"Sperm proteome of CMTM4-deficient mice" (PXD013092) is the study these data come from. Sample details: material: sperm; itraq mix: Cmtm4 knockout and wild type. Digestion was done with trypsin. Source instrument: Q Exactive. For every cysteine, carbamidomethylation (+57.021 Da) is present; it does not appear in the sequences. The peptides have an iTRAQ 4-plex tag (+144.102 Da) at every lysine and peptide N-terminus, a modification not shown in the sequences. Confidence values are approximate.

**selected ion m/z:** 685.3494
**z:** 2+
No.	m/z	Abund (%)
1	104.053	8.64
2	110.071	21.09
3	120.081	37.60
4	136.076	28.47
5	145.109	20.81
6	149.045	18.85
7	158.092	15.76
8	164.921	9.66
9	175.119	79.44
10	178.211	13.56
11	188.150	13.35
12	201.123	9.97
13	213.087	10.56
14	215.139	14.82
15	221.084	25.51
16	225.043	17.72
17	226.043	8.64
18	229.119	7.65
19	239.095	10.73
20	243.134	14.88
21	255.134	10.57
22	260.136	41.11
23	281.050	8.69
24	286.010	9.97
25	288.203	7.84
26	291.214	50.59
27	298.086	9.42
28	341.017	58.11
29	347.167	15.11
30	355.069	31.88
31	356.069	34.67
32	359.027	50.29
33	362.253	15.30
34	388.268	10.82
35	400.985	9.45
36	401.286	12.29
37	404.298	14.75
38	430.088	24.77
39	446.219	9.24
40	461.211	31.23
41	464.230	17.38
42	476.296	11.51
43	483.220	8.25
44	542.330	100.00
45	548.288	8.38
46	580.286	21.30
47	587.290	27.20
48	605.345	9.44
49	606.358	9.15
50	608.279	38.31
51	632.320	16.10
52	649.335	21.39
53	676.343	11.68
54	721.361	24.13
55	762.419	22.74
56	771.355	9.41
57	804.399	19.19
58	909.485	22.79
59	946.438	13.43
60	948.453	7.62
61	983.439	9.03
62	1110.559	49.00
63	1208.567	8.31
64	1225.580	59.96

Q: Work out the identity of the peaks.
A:
104.05 → M immonium
120.08 → F immonium
145.11 → whole tag
158.09 → y1-17
175.12 → y1
260.14 → b1
347.17 → b2
461.21 → b3
548.29 → y4
580.29 → a4
608.28 → b4
649.34 → y5
676.34 → precursor-18^2+
721.36 → b5
762.42 → y6
804.40 → b6-18
909.49 → y7
1110.56 → y9

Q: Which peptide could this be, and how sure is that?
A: DSNFLTMLER
Estimated probability: 99%
Not ruled out: -

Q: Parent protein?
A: Protein N-lysine methyltransferase METTL21A (Mettl21A, Q9CQL0), residues 180 to 189.

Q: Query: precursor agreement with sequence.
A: The error is +1.0 ppm, given a calculated m/z of 685.3487.

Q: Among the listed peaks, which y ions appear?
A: y1, y4, y5, y6, y7 and y9.

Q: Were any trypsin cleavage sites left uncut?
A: Count: 0.